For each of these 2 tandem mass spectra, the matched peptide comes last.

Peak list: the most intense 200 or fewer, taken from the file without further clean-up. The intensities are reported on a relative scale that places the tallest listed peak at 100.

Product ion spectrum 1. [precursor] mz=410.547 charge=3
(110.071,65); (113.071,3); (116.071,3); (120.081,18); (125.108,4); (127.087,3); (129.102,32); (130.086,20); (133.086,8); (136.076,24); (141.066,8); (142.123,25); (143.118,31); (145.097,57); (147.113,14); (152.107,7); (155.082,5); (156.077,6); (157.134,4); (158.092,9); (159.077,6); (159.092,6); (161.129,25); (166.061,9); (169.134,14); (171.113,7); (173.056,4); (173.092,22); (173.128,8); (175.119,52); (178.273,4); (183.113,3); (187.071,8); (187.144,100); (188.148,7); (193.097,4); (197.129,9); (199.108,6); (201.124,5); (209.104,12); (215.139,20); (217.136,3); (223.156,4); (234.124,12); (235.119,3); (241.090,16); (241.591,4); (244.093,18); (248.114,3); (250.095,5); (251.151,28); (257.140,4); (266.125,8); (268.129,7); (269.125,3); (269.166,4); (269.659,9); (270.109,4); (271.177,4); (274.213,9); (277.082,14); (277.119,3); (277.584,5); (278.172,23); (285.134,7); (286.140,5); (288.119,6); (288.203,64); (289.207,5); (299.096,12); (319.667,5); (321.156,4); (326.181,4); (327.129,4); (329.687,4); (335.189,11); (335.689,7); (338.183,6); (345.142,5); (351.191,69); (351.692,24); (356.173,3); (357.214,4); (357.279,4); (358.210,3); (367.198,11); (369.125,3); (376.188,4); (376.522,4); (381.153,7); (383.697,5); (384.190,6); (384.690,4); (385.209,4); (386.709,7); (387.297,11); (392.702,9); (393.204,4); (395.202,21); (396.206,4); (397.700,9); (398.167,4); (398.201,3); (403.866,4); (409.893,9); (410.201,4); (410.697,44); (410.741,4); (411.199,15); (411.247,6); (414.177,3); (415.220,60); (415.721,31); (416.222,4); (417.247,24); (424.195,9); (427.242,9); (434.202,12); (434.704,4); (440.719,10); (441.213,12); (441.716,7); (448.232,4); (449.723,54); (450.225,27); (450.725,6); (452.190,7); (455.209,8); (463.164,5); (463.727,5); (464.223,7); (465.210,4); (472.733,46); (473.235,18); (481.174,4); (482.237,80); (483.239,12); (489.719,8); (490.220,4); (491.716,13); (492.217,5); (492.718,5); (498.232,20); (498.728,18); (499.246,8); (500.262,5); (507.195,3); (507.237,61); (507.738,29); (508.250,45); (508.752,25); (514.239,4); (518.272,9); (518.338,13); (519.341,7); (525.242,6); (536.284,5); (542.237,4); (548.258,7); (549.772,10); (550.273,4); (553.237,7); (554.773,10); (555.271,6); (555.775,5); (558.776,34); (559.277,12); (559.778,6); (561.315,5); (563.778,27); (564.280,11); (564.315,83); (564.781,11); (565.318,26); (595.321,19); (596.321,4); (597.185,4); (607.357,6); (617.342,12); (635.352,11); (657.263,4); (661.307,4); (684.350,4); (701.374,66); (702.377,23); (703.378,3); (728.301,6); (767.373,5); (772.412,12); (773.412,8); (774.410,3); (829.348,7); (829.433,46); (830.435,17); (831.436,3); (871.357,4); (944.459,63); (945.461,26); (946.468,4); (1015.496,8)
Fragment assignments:
immonium H 110.071
immonium F 120.081
TA-CO internal 145.097
TA-H2O internal 155.082
y1-NH3 158.092
AD-CO internal 159.077
DG internal 173.056
TA internal 173.092
y1 175.119
AD internal 187.071
a2 187.144
a2 isotope 188.148
b2-H2O 197.129
AH internal 209.104
b2 215.139
ADG internal 244.093
HF-CO internal 257.140
GAH internal 266.125
TAD-H2O internal 270.109
y2-NH3 271.177
FE internal 277.119
HF internal 285.134
TAD internal 288.119
y2 288.203
y2 isotope 289.207
TADG internal 345.142
y5^2+ 351.191
y5^2+ isotope 351.692
AHF internal 356.173
DGAH internal 381.153
y6^2+ 386.709
HFE internal 414.177
y7^2+ 415.220
y7^2+ isotope 415.721
y7^2+ 2nd isotope 416.222
y3 417.247
y8-H2O^2+ 463.727
y8-NH3^2+ 464.223
y8^2+ 472.733
y8^2+ isotope 473.235
y9-H2O^2+ 499.246
y9^2+ 508.250
y9^2+ isotope 508.752
y10-H2O^2+ 549.772
y10-H2O^2+ isotope 550.273
y10^2+ 558.776
y10^2+ isotope 559.277
y10^2+ 2nd isotope 559.778
y4 564.315
y4 isotope 565.318
y5-NH3 684.350
y5 701.374
y5 isotope 702.377
y5 2nd isotope 703.378
y6 772.412
y6 isotope 773.412
y6 2nd isotope 774.410
y7 829.433
y7 isotope 830.435
y7 2nd isotope 831.436
y8 944.459
y8 isotope 945.461
y8 2nd isotope 946.468
y9 1015.496
Proposed peptides:
1) ITADGAHFELR (99%)
Formula: C54H84N16O17 | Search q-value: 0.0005

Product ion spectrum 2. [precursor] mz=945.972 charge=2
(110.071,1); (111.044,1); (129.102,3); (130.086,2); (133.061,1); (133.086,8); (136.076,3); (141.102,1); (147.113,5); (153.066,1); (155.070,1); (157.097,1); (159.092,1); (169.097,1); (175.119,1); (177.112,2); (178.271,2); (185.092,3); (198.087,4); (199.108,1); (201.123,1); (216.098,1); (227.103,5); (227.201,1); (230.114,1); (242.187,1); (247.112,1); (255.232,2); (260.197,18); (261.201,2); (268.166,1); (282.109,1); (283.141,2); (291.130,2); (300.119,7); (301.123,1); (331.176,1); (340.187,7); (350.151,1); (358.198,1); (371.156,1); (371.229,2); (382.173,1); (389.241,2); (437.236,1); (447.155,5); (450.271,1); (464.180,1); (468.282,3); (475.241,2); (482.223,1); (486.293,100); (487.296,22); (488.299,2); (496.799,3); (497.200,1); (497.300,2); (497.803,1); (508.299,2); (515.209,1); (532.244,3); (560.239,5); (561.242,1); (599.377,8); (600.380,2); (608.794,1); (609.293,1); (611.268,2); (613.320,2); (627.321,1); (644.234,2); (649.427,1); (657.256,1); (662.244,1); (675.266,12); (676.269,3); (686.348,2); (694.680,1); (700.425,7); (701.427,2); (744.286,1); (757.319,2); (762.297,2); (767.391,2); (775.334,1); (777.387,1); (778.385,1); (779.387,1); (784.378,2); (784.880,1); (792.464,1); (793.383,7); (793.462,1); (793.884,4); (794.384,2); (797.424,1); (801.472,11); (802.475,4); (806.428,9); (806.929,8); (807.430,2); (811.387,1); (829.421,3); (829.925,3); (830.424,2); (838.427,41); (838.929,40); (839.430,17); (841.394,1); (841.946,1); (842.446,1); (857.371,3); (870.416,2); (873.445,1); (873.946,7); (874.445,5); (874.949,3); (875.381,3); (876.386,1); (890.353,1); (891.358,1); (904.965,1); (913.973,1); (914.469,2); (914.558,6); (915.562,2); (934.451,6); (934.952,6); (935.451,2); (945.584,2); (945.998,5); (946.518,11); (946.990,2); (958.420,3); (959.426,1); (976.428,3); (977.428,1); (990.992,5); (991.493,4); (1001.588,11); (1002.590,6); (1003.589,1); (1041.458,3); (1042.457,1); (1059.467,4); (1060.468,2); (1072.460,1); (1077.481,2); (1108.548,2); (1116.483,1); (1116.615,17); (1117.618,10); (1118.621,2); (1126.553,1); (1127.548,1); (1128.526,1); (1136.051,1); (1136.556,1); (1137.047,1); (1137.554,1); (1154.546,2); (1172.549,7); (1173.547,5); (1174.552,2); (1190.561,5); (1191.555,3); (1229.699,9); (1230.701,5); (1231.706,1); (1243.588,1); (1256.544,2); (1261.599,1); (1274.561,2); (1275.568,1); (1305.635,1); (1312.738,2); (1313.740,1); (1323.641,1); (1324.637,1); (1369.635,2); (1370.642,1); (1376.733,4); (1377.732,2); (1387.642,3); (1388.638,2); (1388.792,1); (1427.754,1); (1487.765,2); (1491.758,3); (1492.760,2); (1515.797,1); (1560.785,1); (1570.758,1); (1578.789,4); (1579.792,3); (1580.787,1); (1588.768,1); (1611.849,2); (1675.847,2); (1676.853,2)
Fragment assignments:
y1-H2O 129.102
y1-NH3 130.086
AP-CO internal 141.102
y1 147.113
PS-CO internal 157.097
AP internal 169.097
PS internal 185.092
b3-H2O 198.087
PE-CO internal 199.108
SL internal 201.123
b3 216.098
PE internal 227.103
y2-H2O 242.187
y2 260.197
y2 isotope 261.201
PSD-H2O internal 282.109
PSD internal 300.119
PSD internal isotope 301.123
IPE internal 340.187
APSD internal 371.156
y3-H2O 371.229
b5-H2O 382.173
y3 389.241
PSDM[Oxidation] internal 447.155
y4-H2O 468.282
y4 486.293
y4 isotope 487.296
y4 2nd isotope 488.299
b6-H2O 497.200
b6 515.209
PSDM[Oxidation]L internal 560.239
PSDM[Oxidation]L internal isotope 561.242
y5 599.377
y5 isotope 600.380
b7-H2O 644.234
b7 662.244
PSDM[Oxidation]LD internal 675.266
PSDM[Oxidation]LD internal isotope 676.269
y6 700.425
y6 isotope 701.427
b8-H2O 757.319
b8 775.334
y7 801.472
y7 isotope 802.475
y15-CH4SO^2+ 806.428
y15-CH4SO^2+ isotope 806.929
y15-CH4SO^2+ 2nd isotope 807.430
y15-H2O^2+ 829.421
y15-H2O^2+ isotope 829.925
y15-H2O^2+ 2nd isotope 830.424
y15^2+ 838.427
y15^2+ isotope 838.929
y15^2+ 2nd isotope 839.430
y16-CH4SO^2+ 841.946
y16-CH4SO^2+ isotope 842.446
y16^2+ 873.946
y16^2+ isotope 874.445
y16^2+ 2nd isotope 874.949
b9 890.353
b9 isotope 891.358
prec-CH4SO^2+ 913.973
prec-CH4SO^2+ isotope 914.469
y8 914.558
y8 isotope 915.562
y9 1001.588
y9 isotope 1002.590
y9 2nd isotope 1003.589
b11-H2O 1072.460
y10 1116.615
y10 isotope 1117.618
y10 2nd isotope 1118.621
y11 1229.699
y11 isotope 1230.701
y11 2nd isotope 1231.706
b13-H2O 1274.561
b13-H2O isotope 1275.568
y12-CH4SO 1312.738
y12-CH4SO isotope 1313.740
y12 1376.733
y12 isotope 1377.732
b14-H2O 1387.642
b14-H2O isotope 1388.638
y13-CH4SO 1427.754
y13 1491.758
y13 isotope 1492.760
y14-H2O 1560.785
y14 1578.789
y14 isotope 1579.792
y14 2nd isotope 1580.787
y15-CH4SO 1611.849
y15 1675.847
y15 isotope 1676.853
Proposed peptides:
1) GSAPSDM[Oxidation]LDSLTTIPELK (99%)
Formula: C80H135N19O31S | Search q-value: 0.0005

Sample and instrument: Sampled organism(s): Mus musculus. Sample details: strain: CM+ leukemia cells (Cbfb+/56M, Mx1-Cre+), mixed C57BL/6;129S background; material: leukemia cells, nuclear lysate; health: acute myeloid leukemia; treatment: vehicle (DMSO); time: 24 h; extract: anti-RUNX1 immunoprecipitation. The peptides result from digestion with trypsin. Acquisition: HCD on Orbitrap Fusion Lumos.